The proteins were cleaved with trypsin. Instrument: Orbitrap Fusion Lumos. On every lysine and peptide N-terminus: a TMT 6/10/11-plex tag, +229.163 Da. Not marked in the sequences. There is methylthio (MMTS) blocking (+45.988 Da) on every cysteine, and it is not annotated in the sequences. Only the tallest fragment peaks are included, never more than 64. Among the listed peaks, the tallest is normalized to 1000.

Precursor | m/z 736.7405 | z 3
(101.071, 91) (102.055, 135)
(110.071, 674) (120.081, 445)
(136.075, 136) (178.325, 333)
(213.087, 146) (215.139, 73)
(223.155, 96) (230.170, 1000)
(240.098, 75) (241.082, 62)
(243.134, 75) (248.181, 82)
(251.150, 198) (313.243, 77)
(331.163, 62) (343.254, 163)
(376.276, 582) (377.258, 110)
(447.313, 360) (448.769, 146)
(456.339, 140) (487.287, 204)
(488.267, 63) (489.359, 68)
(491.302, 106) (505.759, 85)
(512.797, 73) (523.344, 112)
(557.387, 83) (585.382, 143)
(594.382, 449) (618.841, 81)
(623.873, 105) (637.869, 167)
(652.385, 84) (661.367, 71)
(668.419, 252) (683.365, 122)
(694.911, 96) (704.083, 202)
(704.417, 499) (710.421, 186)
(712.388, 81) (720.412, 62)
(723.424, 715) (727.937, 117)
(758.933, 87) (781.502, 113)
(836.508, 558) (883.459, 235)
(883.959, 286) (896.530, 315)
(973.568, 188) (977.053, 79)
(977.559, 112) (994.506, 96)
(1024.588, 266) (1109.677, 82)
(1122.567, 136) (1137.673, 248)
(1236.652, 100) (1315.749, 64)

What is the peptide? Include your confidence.
LLET[Phospho]IDQLHLEFAK (confidence 99%)

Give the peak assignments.
| m/z | ion |
|---|---|
| 376.276 | y1 |
| 447.313 | y2 |
| 594.382 | y3 |
| 723.424 | y4 |
| 836.508 | y5 |
| 973.568 | y6 |
| 487.287 | y6++ |
| 343.254 | b1 |
| 456.339 | b2 |
| 585.382 | b3 |
| 994.506 | b6 |
| 1122.567 | b7 |
| 668.419 | b4-H3PO4 |
| 781.502 | b5-H3PO4 |
| 896.530 | b6-H3PO4 |
| 1024.588 | b7-H3PO4 |
| 1137.673 | b8-H3PO4 |
| 637.869 | b9-H3PO4++ |
| 758.933 | b11-H3PO4++ |
| 557.387 | a3 |
| 704.083 | precursor-H3PO4+++ |
| 215.139 | int(LE-CO) |
| 223.155 | int(LH-CO) |
| 243.134 | int(LE) |
| 251.150 | int(LH) |
| 101.071 | imm Q |
| 102.055 | imm E |
| 110.071 | imm H |
| 120.081 | imm F |
| 230.170 | tag ion |
| 704.417 | precursor-H3PO4+++ iso1 |

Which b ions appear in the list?
b1, b2, b3, b6 and b7.